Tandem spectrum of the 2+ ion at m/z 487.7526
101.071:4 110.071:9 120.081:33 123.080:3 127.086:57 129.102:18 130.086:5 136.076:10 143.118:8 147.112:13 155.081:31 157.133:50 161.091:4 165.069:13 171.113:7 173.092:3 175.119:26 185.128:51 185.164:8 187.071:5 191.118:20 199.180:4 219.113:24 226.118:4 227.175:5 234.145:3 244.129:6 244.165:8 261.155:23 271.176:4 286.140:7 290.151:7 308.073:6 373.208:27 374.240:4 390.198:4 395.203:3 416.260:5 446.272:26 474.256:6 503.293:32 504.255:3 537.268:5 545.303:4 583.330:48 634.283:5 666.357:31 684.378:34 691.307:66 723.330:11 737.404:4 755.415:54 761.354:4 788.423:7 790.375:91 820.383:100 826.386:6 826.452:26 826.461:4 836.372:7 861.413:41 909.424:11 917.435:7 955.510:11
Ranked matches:
#1 LAVGC(cam)TPEK (near certain)
Modifications: carbamidomethylation on C5; Molecular formula: C41H71N11O14S; Theoretical neutral mass: 973.4903 Da; Precursor error: +0.4 ppm; Matched intensity: 32%; Cleavages seen: 7 of 8; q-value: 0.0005; Residues whose order the peaks leave open: P7-E8
Fragment assignments:
101.071 4 ?
110.071 9 ?
120.081 33 ?
123.080 3 ?
127.086 57 ?
129.102 18 y_1-H2O
130.086 5 y_1-NH3
136.076 10 ?
143.118 8 ?
147.112 13 y_1
155.081 31 ?
157.133 50 a_2
161.091 4 ?
165.069 13 ?
171.113 7 ?
173.092 3 ?
175.119 26 ?
185.128 51 b_2
185.164 8 ?
187.071 5 ?
191.118 20 ?
199.180 4 ?
219.113 24 ?
226.118 4 ?
227.175 5 ?
234.145 3 ?
244.129 6 ?
244.165 8 ?
261.155 23 ?
271.176 4 ?
286.140 7 ?
290.151 7 ?
308.073 6 ?
373.208 27 y_3
374.240 4 ?
390.198 4 ?
395.203 3 ?
416.260 5 ?
446.272 26 ?
474.256 6 y_4
503.293 32 ?
504.255 3 ?
537.268 5 ?
545.303 4 ?
583.330 48 ?
634.283 5 y_5
666.357 31 ?
684.378 34 ?
691.307 66 y_6
723.330 11 ?
737.404 4 ?
755.415 54 ?
761.354 4 ?
788.423 7 ?
790.375 91 y_7
820.383 100 ?
826.386 6 ?
826.452 26 ?
826.461 4 ?
836.372 7 ?
861.413 41 y_8
909.424 11 ?
917.435 7 ?
955.510 11 ?

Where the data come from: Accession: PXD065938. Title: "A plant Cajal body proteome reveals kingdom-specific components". The analysed material came from Nicotiana benthamiana. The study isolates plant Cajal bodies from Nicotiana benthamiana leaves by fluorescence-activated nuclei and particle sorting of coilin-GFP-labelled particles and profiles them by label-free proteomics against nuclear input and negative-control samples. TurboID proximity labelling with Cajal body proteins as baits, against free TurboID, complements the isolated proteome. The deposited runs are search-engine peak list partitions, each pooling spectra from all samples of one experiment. Experimental condition: material: leaf nuclear fractions and isolated Cajal bodies; extract: fluorescence-activated sorted nuclei and particles, crosslink reversed; method: label-free, Orbitrap Exploris 480, top20 HCD; pooled peak list. The digestion used trypsin. The software merged each recognised isotope cluster into one peak at charge 1.